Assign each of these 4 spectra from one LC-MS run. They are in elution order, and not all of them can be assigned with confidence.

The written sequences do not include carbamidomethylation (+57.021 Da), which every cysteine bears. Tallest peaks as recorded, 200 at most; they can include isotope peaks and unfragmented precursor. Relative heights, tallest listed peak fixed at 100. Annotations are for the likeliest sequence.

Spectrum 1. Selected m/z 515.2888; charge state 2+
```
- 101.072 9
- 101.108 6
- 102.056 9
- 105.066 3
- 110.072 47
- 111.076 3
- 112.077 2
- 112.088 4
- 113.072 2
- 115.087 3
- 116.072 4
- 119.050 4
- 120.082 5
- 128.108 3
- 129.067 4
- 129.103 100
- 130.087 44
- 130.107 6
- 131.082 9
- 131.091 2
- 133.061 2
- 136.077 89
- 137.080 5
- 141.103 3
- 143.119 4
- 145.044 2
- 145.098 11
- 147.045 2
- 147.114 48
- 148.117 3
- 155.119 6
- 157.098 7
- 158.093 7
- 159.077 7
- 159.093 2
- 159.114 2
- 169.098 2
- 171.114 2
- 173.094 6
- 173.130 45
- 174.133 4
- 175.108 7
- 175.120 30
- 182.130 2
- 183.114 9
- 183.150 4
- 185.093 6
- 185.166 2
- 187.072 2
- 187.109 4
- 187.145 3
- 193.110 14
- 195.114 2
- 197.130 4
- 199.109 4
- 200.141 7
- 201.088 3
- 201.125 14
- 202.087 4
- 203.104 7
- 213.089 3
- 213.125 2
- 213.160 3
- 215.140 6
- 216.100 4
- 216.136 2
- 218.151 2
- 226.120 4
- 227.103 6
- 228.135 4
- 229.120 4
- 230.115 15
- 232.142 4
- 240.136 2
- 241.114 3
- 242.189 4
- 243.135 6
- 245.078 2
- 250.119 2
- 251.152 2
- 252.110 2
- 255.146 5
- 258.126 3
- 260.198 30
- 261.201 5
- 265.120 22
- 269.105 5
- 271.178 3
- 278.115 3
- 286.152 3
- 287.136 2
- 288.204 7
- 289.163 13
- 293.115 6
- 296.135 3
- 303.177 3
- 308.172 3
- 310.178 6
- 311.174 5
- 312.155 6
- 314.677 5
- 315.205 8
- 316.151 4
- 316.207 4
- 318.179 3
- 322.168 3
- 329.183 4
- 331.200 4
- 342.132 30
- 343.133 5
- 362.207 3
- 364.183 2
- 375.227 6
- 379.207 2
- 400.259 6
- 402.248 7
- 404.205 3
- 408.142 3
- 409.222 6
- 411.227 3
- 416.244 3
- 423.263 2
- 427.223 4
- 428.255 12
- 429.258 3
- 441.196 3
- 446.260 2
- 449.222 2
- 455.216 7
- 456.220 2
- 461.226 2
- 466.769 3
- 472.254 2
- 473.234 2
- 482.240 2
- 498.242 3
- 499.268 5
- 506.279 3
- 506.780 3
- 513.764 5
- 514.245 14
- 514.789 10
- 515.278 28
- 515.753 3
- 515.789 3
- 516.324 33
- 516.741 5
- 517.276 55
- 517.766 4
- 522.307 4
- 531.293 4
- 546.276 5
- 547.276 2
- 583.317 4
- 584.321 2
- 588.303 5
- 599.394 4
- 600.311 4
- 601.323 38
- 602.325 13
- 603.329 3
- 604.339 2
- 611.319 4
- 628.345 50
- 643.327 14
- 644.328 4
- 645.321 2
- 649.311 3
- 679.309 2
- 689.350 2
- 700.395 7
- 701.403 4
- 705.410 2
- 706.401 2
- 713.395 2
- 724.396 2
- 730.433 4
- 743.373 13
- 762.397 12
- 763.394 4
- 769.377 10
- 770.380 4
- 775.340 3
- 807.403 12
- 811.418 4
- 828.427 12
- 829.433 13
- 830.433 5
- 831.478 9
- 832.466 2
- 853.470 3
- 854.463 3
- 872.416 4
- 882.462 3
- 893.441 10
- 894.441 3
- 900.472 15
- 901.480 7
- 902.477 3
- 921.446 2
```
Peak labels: a1 at 101.108, imm(E) at 102.056, y1-H2O at 129.103, y1-NH3 at 130.087, y1-H2O M+1 at 130.107, y1-NH3 M+1 at 131.091, y1 at 147.114, y1 M+1 at 148.117, b2-H2O at 182.130, b2-NH3 at 183.114, b2 at 200.141, y2-H2O at 242.189, y2 at 260.198, y2 M+1 at 261.201, b3-H2O at 311.174, b3-NH3 at 312.155, b3 at 329.183, internal PED at 342.132, internal PED M+1 at 343.133, y3 at 375.227, a4 at 400.259, b4-NH3 at 411.227, b4 at 428.255, b4 M+1 at 429.258, internal EVPE at 455.216, internal EVPE M+1 at 456.220, p-NH3(2+) at 506.279, p-NH3(2+) M+1 at 506.780, p(2+) at 514.789, y5-H2O at 583.317, y5-H2O M+1 at 584.321, y5 at 601.323, y5 M+1 at 602.325, y5 M+2 at 603.329, y6 at 700.395, y6 M+1 at 701.403, b7 at 769.377, b7 M+1 at 770.380, y7-H2O at 811.418, y7 at 829.433, y7 M+1 at 830.433, a8 at 854.463, b8 at 882.462, y8 at 900.472, y8 M+1 at 901.480, y8 M+2 at 902.477
Rank 1: KAEVPEDLK via the M+1 peak [near certain, 99%]

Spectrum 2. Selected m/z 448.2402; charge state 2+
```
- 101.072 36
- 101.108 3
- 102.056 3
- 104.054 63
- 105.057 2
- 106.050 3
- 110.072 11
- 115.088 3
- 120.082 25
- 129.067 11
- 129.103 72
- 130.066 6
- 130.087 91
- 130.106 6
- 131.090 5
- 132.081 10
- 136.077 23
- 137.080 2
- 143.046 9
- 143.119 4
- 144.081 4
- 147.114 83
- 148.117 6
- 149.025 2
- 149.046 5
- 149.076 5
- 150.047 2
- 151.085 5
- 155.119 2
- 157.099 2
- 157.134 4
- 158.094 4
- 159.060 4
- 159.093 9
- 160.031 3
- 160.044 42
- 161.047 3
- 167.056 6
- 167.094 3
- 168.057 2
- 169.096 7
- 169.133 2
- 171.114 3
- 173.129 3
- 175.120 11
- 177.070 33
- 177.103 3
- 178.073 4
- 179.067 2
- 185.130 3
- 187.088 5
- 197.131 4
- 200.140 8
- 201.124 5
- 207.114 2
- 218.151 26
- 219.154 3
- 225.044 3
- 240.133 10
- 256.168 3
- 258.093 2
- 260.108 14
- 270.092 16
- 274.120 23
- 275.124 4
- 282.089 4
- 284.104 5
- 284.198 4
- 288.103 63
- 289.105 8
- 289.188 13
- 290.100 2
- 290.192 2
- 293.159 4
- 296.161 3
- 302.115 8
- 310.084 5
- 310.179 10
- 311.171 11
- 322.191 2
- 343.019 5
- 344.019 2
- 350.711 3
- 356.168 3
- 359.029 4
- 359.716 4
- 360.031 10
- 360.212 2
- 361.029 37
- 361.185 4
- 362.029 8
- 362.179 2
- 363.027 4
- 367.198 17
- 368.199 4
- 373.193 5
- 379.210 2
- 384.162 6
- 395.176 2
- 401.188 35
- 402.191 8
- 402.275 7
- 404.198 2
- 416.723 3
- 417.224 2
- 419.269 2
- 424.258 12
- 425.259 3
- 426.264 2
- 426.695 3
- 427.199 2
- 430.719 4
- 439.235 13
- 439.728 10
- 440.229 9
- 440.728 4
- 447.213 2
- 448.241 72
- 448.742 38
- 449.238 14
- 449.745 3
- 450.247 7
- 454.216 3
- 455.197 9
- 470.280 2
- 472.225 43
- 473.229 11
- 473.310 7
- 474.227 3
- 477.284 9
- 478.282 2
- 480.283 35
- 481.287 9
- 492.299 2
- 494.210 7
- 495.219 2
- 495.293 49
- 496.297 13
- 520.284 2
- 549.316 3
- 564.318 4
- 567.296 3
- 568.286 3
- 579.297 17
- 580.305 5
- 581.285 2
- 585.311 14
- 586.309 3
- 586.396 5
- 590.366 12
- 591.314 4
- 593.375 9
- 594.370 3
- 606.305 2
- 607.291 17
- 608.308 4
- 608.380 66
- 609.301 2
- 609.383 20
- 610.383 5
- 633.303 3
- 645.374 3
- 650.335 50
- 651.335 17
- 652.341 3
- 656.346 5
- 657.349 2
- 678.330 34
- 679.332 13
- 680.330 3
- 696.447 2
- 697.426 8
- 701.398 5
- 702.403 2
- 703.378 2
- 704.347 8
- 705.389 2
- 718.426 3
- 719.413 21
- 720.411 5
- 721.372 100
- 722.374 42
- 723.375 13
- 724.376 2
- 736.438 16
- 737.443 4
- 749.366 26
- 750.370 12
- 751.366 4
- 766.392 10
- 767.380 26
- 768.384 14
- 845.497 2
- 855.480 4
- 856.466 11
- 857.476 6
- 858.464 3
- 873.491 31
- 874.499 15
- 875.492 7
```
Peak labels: imm(K) at 101.108, y1-H2O at 129.103, y1-NH3 at 130.087, y1-H2O M+1 at 130.106, y1-NH3 M+1 at 131.090, imm(Y) at 136.077, imm(Y) M+1 at 137.080, y1 at 147.114, y1 M+1 at 148.117, imm(W) at 159.093, a2 at 274.120, a2 M+1 at 275.124, b2-H2O at 284.104, internal IGL at 284.198, b2 at 302.115, y2 at 310.179, p-NH3(2+) at 439.235, b4-H2O at 454.216, internal WIGL at 470.280, b4 at 472.225, b4 M+1 at 473.229, y4 at 480.283, y4 M+1 at 481.287, b5-H2O at 567.296, b5 at 585.311, b5 M+1 at 586.309, y5 at 593.375
Rank 1: DWIGLYK via the M+1 peak [very likely, 90%]

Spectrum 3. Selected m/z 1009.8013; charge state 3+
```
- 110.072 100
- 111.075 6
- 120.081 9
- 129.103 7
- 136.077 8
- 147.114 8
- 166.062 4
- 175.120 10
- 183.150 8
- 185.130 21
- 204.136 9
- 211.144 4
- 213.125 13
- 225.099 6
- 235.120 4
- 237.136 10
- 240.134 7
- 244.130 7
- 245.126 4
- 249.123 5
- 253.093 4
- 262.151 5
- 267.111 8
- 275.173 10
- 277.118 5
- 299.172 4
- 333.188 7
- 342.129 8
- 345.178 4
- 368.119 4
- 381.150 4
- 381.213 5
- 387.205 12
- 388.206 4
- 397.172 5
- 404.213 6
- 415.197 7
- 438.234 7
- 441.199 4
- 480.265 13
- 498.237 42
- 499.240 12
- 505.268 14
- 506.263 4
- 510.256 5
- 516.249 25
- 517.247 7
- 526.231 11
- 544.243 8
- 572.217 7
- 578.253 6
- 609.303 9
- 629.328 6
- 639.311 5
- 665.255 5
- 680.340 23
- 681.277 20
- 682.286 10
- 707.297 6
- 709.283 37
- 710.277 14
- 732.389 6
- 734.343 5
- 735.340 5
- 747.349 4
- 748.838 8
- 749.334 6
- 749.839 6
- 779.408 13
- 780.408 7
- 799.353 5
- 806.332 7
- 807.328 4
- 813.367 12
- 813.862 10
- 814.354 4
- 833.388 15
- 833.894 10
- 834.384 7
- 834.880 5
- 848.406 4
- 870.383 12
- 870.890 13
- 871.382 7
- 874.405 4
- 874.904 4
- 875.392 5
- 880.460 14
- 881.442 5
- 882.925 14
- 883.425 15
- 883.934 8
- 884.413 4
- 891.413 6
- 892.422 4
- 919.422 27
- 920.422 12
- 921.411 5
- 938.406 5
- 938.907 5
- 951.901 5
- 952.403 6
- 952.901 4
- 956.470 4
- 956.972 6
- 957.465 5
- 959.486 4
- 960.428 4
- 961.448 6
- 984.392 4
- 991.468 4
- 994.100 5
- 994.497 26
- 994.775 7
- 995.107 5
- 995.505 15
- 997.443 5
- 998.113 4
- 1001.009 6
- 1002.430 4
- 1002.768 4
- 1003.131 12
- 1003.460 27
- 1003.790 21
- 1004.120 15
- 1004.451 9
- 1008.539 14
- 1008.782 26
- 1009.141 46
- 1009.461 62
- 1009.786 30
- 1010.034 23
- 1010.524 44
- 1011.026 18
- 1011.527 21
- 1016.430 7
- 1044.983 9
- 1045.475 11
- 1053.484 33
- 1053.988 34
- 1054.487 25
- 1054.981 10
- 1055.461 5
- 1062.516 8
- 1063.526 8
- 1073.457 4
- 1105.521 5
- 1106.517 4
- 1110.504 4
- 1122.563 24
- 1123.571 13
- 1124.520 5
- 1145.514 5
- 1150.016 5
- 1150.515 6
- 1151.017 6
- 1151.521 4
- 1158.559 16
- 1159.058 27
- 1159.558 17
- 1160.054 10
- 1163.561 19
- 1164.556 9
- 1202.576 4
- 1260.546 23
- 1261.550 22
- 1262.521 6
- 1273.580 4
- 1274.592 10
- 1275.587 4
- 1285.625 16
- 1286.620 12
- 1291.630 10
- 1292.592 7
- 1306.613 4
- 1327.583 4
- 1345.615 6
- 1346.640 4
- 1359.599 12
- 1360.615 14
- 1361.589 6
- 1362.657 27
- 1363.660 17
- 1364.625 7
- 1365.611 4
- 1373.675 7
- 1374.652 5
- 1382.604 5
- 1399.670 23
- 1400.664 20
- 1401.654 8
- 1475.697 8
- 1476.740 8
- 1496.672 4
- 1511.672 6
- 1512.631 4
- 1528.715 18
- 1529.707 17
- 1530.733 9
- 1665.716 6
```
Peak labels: imm(H) at 110.072, imm(H) M+1 at 111.075, y1-H2O at 129.103, imm(Y) at 136.077, y1 at 147.114, b2 at 235.120, y6 at 680.340, y13(2+) at 748.838, y13(2+) M+1 at 749.334, y13(2+) M+2 at 749.839, y14(2+) at 799.353, p-H2O(3+) at 1003.460, p-H2O(3+) M+1 at 1003.790, p-H2O(3+) M+2 at 1004.120, p-H2O(3+) M+3 at 1004.451, b19(2+) at 1145.514, y13 at 1496.672, b13 at 1530.733
Rank 1: HPMGKYNLQVCTTTPCQLCGSDSIMK via the M+1 peak [long shot, 20%]; else RDLEYESMDEGSCKSIMQPVTSSLHK [long shot, 15%]; else other [likely, 65%]
More than one sequence is compatible with the scan.

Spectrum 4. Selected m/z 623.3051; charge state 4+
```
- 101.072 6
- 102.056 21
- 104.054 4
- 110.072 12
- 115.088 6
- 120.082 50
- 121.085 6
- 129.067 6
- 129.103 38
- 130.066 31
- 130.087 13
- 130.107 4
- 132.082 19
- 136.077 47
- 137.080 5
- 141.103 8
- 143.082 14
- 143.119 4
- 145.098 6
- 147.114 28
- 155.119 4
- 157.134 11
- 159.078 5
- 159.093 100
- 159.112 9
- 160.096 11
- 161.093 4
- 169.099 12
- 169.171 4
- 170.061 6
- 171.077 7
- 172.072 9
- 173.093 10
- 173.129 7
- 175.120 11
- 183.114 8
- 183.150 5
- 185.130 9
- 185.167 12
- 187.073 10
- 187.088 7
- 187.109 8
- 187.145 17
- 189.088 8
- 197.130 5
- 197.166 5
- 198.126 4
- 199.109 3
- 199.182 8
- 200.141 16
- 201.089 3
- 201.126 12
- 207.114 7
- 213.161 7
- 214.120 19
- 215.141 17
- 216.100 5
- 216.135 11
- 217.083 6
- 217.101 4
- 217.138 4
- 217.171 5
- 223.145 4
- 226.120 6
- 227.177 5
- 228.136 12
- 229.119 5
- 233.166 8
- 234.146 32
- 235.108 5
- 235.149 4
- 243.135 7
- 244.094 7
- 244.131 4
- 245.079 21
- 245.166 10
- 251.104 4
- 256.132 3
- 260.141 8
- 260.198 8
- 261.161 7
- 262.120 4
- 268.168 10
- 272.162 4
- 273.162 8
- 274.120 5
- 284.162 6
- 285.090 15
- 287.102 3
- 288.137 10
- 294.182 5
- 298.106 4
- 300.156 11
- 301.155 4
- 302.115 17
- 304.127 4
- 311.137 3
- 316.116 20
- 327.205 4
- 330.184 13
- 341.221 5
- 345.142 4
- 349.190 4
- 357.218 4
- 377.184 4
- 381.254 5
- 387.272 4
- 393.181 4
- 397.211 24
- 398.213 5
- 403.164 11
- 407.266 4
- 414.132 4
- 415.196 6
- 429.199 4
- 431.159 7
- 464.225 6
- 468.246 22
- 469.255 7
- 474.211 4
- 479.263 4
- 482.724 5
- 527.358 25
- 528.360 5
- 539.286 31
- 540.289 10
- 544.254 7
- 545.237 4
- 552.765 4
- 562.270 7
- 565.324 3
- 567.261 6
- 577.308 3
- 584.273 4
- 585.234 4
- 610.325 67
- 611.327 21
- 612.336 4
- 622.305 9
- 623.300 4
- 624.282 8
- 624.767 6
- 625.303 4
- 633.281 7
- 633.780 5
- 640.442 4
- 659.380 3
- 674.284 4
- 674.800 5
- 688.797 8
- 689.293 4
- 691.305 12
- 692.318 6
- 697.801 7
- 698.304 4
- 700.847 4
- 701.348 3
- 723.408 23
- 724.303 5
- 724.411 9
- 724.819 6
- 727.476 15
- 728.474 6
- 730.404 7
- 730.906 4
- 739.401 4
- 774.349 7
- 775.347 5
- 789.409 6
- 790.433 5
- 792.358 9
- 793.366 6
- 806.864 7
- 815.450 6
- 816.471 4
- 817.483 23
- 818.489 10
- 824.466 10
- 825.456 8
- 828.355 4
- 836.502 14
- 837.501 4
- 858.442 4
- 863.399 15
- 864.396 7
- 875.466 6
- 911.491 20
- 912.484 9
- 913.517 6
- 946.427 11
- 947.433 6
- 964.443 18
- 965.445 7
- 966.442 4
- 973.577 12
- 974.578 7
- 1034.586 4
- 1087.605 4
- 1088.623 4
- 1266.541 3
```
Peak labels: imm(E) at 102.056, internal AA-CO at 115.088, imm(F) at 120.082, imm(F) M+1 at 121.085, y1-H2O at 129.103, y1-NH3 at 130.087, y1-H2O M+1 at 130.107, imm(Y) at 136.077, imm(Y) M+1 at 137.080, internal AA at 143.082, internal TA-CO at 145.098, y1 at 147.114, internal AL-CO at 157.134, imm(W) at 159.093, imm(W) M+1 at 160.096, internal ST-CO at 161.093, internal ST-H2O at 171.077, b2 at 172.072, internal TA at 173.093, internal LS-CO at 173.129, internal LS-H2O at 183.114, internal AL at 185.130, internal TI-CO at 187.145, internal ST at 189.088, internal TI-H2O at 197.130, y3(2+) at 199.109, internal EA at 201.089, internal LS at 201.126, internal AY-CO at 207.114, internal AAA at 214.120, internal TI at 215.141, y2-H2O at 216.135, internal DE-CO at 217.083, y2-H2O M+1 at 217.138, y2 at 234.146, internal AY at 235.108, y2 M+1 at 235.149, internal DK at 244.131, internal DE at 245.079, internal YS at 251.104, internal TW-CO at 260.141, internal ALS at 272.162, internal WD-CO at 274.120, b3 at 287.102, internal TW at 288.137, internal DEA-H2O at 298.106, internal GDK at 301.155, internal WD at 302.115, internal DEA at 316.116, internal IAAA at 327.205, internal TIAA at 357.218, internal AAAY at 377.184, internal AAYS at 393.181, y3 at 397.211, y3 M+1 at 398.213, internal TWD at 403.164, b4 at 415.196, internal DEAL at 429.199, internal WDE at 431.159, y4 at 468.246, b9-NH3(2+) at 474.211, b9(2+) at 482.724, y5 at 539.286, y5 M+1 at 540.289, b5-H2O at 544.254, b5-NH3 at 545.237, b5 at 562.270, y6 at 610.325, y6 M+1 at 611.327, b11(2+) at 633.281, b11(2+) M+1 at 633.780, b6-NH3 at 674.284, b12-H2O(2+) at 688.797, b12-H2O(2+) M+1 at 689.293, b6 at 691.305, b12(2+) at 697.801, b12(2+) M+1 at 698.304, y7 at 723.408, y7 M+1 at 724.411, b7-H2O at 774.349, b7-H2O M+1 at 775.347, b7 at 792.358, b7 M+1 at 793.366, b8 at 863.399, b8 M+1 at 864.396, y9 at 911.491, b9-H2O at 946.427, b9-H2O M+1 at 947.433, b9 at 964.443, b9 M+1 at 965.445, b9 M+2 at 966.442
Rank 1: NGDKFETATWDEALSTIAAAYSK via the M+1 peak [near certain, 99%]

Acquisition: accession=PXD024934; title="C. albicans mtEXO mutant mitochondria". The sample originates from Candida albicans. Sample conditions: material: isolated mitochondria; extract: FASP trypsin digest. Proteolysis: trypsin. Acquisition: HCD on LTQ Orbitrap Elite.